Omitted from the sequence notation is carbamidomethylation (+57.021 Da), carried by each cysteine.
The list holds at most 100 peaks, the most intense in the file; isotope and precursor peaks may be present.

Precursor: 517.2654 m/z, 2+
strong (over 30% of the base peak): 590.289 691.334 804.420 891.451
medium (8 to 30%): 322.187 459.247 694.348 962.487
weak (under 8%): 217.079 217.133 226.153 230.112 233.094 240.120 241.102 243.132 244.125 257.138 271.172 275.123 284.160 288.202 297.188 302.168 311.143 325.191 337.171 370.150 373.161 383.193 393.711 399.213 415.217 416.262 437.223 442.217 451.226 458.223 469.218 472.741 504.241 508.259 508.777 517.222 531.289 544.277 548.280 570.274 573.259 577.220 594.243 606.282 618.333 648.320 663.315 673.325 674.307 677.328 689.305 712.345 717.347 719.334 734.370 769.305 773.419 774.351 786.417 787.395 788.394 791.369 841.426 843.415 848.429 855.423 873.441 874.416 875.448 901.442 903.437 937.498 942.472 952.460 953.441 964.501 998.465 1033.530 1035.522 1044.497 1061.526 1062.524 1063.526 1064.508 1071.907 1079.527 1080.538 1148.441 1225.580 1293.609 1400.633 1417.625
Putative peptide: AASLTMHFR
Estimated confidence: 0.99
Mods: none; Molecular formula: C45H72N14O12S; Calculated mass: 1032.5175 Da; Error: -1.2 ppm; Matched intensity: 73%; Bond coverage: 7 of 8; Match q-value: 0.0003; From protein: Synemin (SYNM, O15061); Observed mass: 1032.516 Da; Residues the ladder does not order: F8-R9
Fragment annotation: 322.187 (y2); 459.247 (y3); 590.289 (y4); 691.334 (y5); 804.420 (y6); 891.451 (y7); 962.487 (y8); 230.112 (b3); 712.345 (b7); 442.217 (y3-NH3); 573.259 (y4-NH3); 673.325 (y5-H2O); 674.307 (y5-NH3); 787.395 (y6-NH3); 393.711 (y6-H2O 2+); 873.441 (y7-H2O); 874.416 (y7-NH3); 437.223 (y7-H2O 2+); 472.741 (y8-H2O 2+); 325.191 (b4-H2O); 508.259 (precursor-H2O 2+); 1033.530 (precursor); 233.094 (internal-TM); 517.222 (internal-TMHF)

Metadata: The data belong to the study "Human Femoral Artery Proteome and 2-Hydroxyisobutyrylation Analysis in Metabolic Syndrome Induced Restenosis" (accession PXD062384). Taxon: Homo sapiens. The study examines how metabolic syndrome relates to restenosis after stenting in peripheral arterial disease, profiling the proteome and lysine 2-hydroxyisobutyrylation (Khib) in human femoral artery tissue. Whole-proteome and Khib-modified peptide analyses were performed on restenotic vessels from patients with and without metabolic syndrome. Digestion of the proteins employed trypsin. Tandem mass spectra were obtained on timsTOF Pro. Fragments with a clear isotope pattern were recalculated as singly charged ions.